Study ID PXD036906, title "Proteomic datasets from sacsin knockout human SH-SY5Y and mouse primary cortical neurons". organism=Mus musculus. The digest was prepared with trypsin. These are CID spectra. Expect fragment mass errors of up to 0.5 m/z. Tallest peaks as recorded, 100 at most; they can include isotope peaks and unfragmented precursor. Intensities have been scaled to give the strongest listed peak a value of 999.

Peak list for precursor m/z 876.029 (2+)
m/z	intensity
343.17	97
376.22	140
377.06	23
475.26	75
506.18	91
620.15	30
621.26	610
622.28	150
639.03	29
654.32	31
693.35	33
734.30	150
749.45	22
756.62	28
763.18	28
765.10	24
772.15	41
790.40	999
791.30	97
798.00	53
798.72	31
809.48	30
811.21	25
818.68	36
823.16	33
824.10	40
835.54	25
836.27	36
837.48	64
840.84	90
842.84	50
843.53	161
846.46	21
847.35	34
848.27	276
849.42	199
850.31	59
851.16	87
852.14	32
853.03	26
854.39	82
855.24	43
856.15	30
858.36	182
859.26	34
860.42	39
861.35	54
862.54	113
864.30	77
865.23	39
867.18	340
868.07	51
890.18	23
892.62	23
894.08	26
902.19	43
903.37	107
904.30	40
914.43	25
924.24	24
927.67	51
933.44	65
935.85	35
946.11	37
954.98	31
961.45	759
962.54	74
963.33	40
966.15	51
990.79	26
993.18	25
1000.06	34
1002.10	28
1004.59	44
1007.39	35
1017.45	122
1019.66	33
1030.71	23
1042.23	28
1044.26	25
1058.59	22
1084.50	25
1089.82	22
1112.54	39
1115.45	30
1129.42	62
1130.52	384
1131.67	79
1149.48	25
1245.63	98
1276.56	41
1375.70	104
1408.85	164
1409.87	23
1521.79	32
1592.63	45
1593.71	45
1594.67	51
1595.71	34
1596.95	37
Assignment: [+229.1629]-IYDLNIPAFVK[+229.1629]
Confidence in the match: almost certain
Modifications: a TMT 6/10/11-plex tag on the N-terminus and a TMT 6/10/11-plex tag on K11; Matched intensity: 62%; Bond coverage: 10 of 10; Protein: Cytoplasmic protein NCK2 (Nck2, O55033); Position in protein: 109-119; Taxon: Mus musculus; Precursor neutral mass: 1750.043 Da; Order not shown by the fragments: none
Matched peaks: b1 (343.17); y1 (376.22); y1 isotope (377.06); y2 (475.26); b2 (506.18); b3 (621.26); y3 (622.28); y4 (693.35); b4 (734.30); y5 (790.40); y5 isotope (791.30); b5 (848.27); precursor-H2O++ (867.18); y6 (903.37); y6 isotope (904.30); a6 (933.44); b6 (961.45); b6 isotope (962.54); y7 (1017.45); b7 (1058.59); b8-NH3 (1112.54); y8 (1130.52); y8 isotope (1131.67); y9 (1245.63); b9 (1276.56); b10 (1375.70); y10 (1408.85); y10 isotope (1409.87)